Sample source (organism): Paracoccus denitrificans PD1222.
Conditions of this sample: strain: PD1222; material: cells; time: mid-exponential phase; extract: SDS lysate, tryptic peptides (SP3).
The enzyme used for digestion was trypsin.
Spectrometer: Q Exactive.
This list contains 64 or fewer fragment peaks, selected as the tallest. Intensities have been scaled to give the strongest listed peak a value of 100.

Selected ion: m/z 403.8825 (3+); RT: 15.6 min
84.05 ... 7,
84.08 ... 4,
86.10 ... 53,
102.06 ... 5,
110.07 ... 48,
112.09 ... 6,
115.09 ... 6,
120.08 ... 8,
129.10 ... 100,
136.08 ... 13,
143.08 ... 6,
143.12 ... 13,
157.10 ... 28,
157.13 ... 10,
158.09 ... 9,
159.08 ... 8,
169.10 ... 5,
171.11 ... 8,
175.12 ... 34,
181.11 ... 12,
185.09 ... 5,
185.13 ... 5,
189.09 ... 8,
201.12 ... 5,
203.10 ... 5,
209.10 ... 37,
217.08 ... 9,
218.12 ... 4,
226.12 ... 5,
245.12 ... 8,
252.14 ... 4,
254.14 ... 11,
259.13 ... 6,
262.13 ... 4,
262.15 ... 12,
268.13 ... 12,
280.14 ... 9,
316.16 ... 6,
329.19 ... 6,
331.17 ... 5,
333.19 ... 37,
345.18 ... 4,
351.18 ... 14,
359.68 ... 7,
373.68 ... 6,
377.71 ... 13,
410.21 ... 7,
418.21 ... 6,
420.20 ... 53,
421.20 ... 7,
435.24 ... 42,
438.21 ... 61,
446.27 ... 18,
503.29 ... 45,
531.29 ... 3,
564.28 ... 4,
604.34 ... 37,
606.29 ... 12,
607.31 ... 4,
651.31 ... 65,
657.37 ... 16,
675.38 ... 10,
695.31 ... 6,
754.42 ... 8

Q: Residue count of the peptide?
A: Its length is 13 residues.

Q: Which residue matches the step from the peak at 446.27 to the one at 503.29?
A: Measured gap 57.02 versus residue mass 57.02: a match to glycine (G).

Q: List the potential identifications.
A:
- HAAASPATGLASR (prob. 99%)

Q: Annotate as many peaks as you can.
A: 438.21 [b5+], 420.20 [b5-H2O+], 86.10 [immonium L/I], 110.07 [immonium H], 503.29 [y5+], 604.34 [y6+], 333.19 [y3+], 209.10 [b2+], 175.12 [y1+], 157.10 [int(SP-CO)], 446.27 [y4+], 657.37 [y7-H2O+], 351.18 [b4+], 143.12 [int(GL-CO)], 377.71 [y8-H2O++], 262.15 [y2+], 181.11 [a2+], 268.13 [b6++], 157.13 [int(LA-CO)], 675.38 [y7+], 280.14 [b3+], 158.09 [y1-NH3+], 159.08 [int(AS)], 171.11 [int(GL)], 245.12 [y2-NH3+], 754.42 [y8-H2O+], 410.21 [a5+], 373.68 [b9-H2O++], 316.16 [y3-NH3+], 115.09 [int(AA-CO)], 112.09 [immonium R-NH3], 259.13 [b6-H2O++], 329.19 [y7-H2O++], 143.08 [int(AA)], 169.10 [int(PA)], 185.09 [int(SP)], 185.13 [int(LA)], 262.13 [b3-H2O+], 345.18 [b8-H2O++]

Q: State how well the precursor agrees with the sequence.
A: The theoretical value, m/z 403.8827, yields a relative error of -0.4 ppm.

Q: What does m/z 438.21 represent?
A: m/z 438.21 is identified as b5+, representing the first 5 residues (HAAAS), charge 1+.

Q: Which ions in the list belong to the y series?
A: y1, y2, y3, y4, y5, y6 and y7.